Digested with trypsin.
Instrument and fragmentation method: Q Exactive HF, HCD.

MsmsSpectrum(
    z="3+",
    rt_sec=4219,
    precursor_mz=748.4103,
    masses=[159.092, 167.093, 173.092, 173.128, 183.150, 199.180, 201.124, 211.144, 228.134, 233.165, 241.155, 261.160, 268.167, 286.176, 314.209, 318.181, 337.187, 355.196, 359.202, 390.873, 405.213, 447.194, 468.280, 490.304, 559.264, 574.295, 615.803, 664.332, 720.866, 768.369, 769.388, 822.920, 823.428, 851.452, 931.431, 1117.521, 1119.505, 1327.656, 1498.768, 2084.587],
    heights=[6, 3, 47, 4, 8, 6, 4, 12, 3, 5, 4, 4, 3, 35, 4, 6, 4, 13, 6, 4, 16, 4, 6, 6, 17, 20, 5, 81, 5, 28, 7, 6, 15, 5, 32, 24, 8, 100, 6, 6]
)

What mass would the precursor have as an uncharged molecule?
With 1.00728 as the proton mass, (m/z − 1.00728) × 3 = 2242.209 Da.

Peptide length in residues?
The peptide is 19 residues long.

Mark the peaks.
- 159.092: W immonium
- 173.092: b2
- 173.128: internal LS-CO
- 183.150: internal IP-CO
- 201.124: internal LS
- 211.144: internal IP
- 233.165: internal LF-CO
- 261.160: internal LF
- 268.167: b3-H2O
- 286.176: b3
- 314.209: internal LLS
- 318.181: internal LFG
- 359.202: y3
- 405.213: internal SLFG
- 468.280: b5-H2O
- 559.264: y8++
- 574.295: y5
- 615.803: y9++
- 664.332: y10++
- 720.866: y11++
- 768.369: y6
- 822.920: y13++
- 931.431: y7
- 1117.521: y8
- 1327.656: y10

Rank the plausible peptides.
{"TALLSLFGIPLWYH(cam)SQSPR": 0.90}

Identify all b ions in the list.
b2 and b3.

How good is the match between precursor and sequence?
Calculated m/z 748.4039 implies an error of +8.6 ppm.

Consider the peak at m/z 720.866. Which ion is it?
m/z 720.866 = y11++; the last 11 residues (IPLWYHSQSPR), charge 2+.